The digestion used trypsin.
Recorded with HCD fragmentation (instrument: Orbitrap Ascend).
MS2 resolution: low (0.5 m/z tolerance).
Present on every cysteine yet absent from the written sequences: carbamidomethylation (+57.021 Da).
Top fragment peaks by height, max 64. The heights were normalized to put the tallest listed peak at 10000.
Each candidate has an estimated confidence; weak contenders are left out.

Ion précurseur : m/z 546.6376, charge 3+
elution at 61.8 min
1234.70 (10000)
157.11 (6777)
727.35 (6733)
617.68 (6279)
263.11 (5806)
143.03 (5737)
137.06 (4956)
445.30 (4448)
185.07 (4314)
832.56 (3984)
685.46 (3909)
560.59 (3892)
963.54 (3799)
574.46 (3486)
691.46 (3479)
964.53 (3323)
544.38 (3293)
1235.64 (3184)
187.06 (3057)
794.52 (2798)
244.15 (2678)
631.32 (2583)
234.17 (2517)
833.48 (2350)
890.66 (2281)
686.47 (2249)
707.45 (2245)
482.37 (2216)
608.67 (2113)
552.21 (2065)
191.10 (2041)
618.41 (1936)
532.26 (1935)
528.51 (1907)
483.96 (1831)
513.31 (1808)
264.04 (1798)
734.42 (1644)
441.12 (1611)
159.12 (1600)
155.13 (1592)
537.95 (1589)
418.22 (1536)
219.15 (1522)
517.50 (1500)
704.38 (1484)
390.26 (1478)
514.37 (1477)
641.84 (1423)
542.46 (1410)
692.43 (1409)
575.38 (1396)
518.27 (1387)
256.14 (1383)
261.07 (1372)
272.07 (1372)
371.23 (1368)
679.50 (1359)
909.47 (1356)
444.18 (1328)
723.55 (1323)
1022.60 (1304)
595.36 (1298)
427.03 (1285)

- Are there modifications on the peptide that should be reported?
  Yes. What should be reported: a heavy SILAC label on K4 and a heavy SILAC label on R14.

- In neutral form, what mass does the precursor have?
  Take the m/z, subtract 1.00728, multiply what remains by 3, and you get 1636.891 Da.

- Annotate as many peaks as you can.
  185.07 -> y1, 445.30 -> y3, 544.38 -> y4, 707.45 -> y5, 794.52 -> y6, 909.47 -> y7, 1022.60 -> y8, 1234.70 -> y10, 617.68 -> y10++, 734.42 -> y12++, 727.35 -> b13++, 143.03 -> a2, 1235.64 -> y10 isotope

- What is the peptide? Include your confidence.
  - AVPK(+8)PDLDSYVFLR(+10) [very strong]

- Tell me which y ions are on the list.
  y1, y3, y4, y5, y6, y7, y8, y10 and y12.

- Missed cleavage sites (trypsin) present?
  None.

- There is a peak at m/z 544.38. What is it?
  The peak at m/z 544.38 belongs to y4, i.e. the last 4 residues (VFLR), charge 1+.